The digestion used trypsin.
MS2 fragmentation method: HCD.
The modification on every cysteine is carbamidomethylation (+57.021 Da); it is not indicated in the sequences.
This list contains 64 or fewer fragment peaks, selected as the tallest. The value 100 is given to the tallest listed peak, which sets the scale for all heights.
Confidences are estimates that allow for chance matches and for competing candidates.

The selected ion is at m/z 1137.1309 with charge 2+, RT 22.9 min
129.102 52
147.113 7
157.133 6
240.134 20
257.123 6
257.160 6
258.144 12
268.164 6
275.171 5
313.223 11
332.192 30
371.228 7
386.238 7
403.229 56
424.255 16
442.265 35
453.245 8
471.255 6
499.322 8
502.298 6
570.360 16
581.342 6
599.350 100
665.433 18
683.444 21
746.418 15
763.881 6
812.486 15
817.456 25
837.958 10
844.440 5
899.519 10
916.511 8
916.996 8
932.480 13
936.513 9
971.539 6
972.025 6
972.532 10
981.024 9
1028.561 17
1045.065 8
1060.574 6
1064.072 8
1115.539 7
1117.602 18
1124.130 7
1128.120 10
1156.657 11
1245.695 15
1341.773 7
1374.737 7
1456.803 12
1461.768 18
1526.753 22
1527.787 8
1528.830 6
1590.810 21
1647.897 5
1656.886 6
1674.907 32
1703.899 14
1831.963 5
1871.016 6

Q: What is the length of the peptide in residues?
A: Residues: 21.

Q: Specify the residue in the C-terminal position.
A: Lysine (K).

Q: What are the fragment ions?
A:
- 129.10: y1-H2O
- 147.11: y1
- 157.13: a2
- 257.12: internal AGQ
- 257.16: y2-H2O
- 258.14: y2-NH3
- 268.16: internal PVA
- 275.17: y2
- 313.22: b3
- 332.19: y3
- 371.23: internal LKE
- 386.24: internal KEK
- 403.23: y4
- 424.26: b4-H2O
- 442.27: b4
- 453.25: internal PVAGQ
- 499.32: internal LKEK
- 502.30: y5
- 570.36: b5
- 599.35: y6
- 665.43: b6-H2O
- 683.44: b6
- 746.42: y7
- 812.49: b7
- 817.46: y8
- 837.96: b15++
- 899.52: b8
- 932.48: y9
- 971.54: b18++
- 981.02: y18++
- 1028.56: b9
- 1045.07: y19++
- 1060.57: y10
- 1064.07: b20++
- 1117.60: y11
- 1128.12: p-H2O++
- 1156.66: b10
- 1245.70: y12
- 1341.77: b12
- 1374.74: y13
- 1456.80: b13
- 1461.77: y14
- 1590.81: y15
- 1656.89: b15-H2O
- 1674.91: b15
- 1703.90: y16
- 1871.02: b17

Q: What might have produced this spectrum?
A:
* ALKEKIESEKGKDAFPVAGQK	99%

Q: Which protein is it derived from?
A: UV excision repair protein RAD23 homolog B (RAD23B, P54727), residues 25 to 45.

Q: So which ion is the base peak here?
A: m/z 599.350 is assigned as y6, that is, the last 6 residues (PVAGQK), charge 1+.